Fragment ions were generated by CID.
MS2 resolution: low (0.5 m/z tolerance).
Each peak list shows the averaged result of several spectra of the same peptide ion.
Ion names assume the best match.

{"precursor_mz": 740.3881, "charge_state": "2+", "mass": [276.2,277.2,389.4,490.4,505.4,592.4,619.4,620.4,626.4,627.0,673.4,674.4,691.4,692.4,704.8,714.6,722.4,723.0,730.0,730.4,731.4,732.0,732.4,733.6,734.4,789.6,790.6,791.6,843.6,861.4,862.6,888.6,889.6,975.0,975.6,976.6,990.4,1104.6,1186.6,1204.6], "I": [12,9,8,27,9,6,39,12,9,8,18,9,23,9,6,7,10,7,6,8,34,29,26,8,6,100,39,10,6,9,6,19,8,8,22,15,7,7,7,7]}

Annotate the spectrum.
y2 +TR 276.2; y3 +L 389.4; y4 +T 490.4; y5 +E 619.4; y7 +GL 789.6; y8 +V 888.6; y9 +S 975.6; y10 +E 1104.6; y11(2+) +F 626.4; b4 505.4; b5 +S 592.4; b6 +V 691.4; b8 +GL 861.4; b9 +E 990.4; b11 +TL 1204.6; y6-18 714.6; b6-18 673.4; b7-18 730.4; b8-18 843.6; b11-18 1186.6; prec-18(2+) 731.4; y5 isotope 620.4; b6-18 isotope 674.4; b6 isotope 692.4; y7 isotope 790.6; b8 isotope 862.6; y8 isotope 889.6; y9 isotope 976.6

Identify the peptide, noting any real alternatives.
LDFESVGLETLTR (confidence 0.99)

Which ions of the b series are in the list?
b4, b5, b6, b8, b9 and b11.

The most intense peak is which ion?
The annotation at m/z 789.6 is y7, which stands for the last 7 residues (GLETLTR), charge 1+.

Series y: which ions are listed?
y2, y3, y4, y5, y7, y8, y9, y10 and y11.

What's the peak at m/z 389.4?
You are looking at y3 at m/z 389.4, which corresponds to the last 3 residues (LTR), charge 1+.